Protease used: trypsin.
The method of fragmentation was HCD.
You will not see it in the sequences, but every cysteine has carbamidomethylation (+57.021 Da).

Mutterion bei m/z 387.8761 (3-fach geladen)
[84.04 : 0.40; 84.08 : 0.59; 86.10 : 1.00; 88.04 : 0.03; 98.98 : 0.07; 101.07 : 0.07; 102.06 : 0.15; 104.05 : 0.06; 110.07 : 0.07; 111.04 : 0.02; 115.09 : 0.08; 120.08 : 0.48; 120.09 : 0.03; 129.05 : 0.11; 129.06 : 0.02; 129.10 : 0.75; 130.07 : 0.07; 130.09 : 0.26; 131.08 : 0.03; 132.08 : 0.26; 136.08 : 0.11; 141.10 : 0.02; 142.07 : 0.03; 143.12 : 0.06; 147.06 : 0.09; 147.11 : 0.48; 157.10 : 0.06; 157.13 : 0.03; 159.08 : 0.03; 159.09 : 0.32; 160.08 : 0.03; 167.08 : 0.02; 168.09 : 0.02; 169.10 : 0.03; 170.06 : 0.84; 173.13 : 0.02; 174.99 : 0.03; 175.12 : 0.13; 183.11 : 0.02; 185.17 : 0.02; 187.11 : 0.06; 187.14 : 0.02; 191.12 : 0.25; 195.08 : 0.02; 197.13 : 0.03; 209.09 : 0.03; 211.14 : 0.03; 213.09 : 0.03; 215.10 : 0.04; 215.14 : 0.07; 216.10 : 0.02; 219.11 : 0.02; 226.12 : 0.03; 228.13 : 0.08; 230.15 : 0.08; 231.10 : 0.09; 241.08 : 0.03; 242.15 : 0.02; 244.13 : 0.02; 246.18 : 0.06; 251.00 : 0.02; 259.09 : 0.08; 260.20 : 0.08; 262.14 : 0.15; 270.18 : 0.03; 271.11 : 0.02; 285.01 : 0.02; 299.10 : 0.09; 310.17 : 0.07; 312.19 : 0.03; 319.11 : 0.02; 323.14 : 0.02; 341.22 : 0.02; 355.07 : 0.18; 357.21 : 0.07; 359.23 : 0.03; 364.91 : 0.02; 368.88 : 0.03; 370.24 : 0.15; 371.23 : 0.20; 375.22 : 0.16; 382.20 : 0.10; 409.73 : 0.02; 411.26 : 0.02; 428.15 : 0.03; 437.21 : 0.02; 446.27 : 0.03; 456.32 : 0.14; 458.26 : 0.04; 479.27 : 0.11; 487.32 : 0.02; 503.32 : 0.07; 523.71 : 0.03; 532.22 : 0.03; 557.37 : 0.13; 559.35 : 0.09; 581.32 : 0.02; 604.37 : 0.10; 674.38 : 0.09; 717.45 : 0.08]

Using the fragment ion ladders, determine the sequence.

The neutral mass of the precursor (m/z 387.8761, 3+) is 1160.606 Da.

Starting from water plus a proton (19.018), the y series reads from the C-terminus:
y1 147.11: +128.09 = K
y2 262.14: +115.03 = D
y3 375.22: +113.08 = L/I
y4 503.32: +128.10 = K
y5 604.37: +101.05 = T
y6 717.45: +113.08 = L/I
Taking the last y ion from MH+ leaves 444.16 = a gap that this step does not resolve

The steps fix [gap 444.16]LTKLDK, where a mass stands for residues that they leave open. L is written for L/I.

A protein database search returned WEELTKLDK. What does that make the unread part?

Gap 444.16 -> WEE (444.164)
The whole peptide comes to 1160.608 Da, against 1160.606 measured.

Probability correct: 99%
Marked peaks:
* 147.11 = y1
* 262.14 = y2
* 375.22 = y3
* 503.32 = y4
* 604.37 = y5
* 717.45 = y6
* 359.23 = y6(2+)
* 129.10 = y1-18
* 130.09 = y1-17
* 244.13 = y2-18
* 357.21 = y3-18
* 479.27 = y8-18(2+)
* 382.20 = p-17(3+)
* 456.32 = LTKL internal
* 458.26 = TKLD internal
* 84.04 = imm(E-18)
* 84.08 = imm(K-17)
* 86.10 = imm(L/I)
* 88.04 = imm(D)
* 102.06 = imm(E)
* 159.09 = imm(W)